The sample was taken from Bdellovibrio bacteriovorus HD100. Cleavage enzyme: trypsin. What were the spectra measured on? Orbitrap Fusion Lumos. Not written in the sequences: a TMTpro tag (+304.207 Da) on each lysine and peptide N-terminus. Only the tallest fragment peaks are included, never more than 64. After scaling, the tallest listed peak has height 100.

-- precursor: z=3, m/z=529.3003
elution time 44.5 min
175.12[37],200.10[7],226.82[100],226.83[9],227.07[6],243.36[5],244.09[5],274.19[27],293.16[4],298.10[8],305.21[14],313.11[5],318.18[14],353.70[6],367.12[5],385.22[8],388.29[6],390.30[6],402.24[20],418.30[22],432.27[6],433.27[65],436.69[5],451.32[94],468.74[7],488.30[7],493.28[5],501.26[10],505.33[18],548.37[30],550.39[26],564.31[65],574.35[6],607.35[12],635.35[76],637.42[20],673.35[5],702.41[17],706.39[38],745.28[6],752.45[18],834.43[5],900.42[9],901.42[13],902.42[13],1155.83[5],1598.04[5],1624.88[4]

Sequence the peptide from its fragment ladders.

The neutral mass is 1584.879 Da for the 3+ precursor at m/z 529.3003.

y-ion series, C-terminus onward, starting at 19.018 (water plus a proton):
y1 451.32: +432.30 = K(+304.21)
y2 550.39: +99.07 = V
y3 637.42: +87.03 = S
y4 752.45: +115.03 = D
Intact peptide (MH+) less the final y ion: 833.44 = an open gap

b ladder from the N-terminus, baseline proton = 1.007:
b1 433.27: +432.26 = Q with the terminal +304.21
b2 564.31: +131.04 = M
b3 635.35: +71.04 = A
b4 706.39: +71.04 = A

From b 706.39, y 752.45 and the neutral mass: 128.05 = Q

Sequence matched: QMAAQDSVK (theoretical mass 1584.879 Da).

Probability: 99%
Labelled peaks:
* 200.10 = internal AQ
* 244.09 = internal QD
* 305.21 = whole tag
* 433.27 = b1
* 451.32 = y1
* 550.39 = y2
* 564.31 = b2
* 607.35 = a3
* 635.35 = b3
* 637.42 = y3
* 706.39 = b4
* 752.45 = y4